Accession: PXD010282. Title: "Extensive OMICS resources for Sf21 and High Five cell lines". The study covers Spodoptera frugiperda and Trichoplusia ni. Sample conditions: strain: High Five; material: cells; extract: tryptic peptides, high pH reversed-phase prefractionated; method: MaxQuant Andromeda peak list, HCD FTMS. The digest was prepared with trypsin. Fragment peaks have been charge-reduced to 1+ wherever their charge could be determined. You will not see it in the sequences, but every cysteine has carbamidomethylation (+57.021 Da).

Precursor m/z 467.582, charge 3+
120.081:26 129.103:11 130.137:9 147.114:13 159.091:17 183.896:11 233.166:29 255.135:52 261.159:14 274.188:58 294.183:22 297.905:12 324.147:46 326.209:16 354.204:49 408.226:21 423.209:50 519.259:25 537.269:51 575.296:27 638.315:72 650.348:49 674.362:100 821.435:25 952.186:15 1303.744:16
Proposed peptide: WHVLNLTENFK
Probability: 0.99
Modified residues: none
Chemical formula: C66H97N17O17
Monoisotopic mass: 1399.7248 Da
Share of listed intensity explained: 42%
Cleavages seen: 7 of 10
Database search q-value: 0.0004
Precursor neutral mass: 1399.724 Da
Order not shown by the fragments: W1-H2, V3-N5
Ions assigned: 147.11 y1, 294.18 y2, 408.23 y3, 537.27 y4, 638.32 y5, 324.15 b2, 650.35 b5, 129.10 y1-H2O, 519.26 y4-H2O, 120.08 immonium F, 159.09 immonium W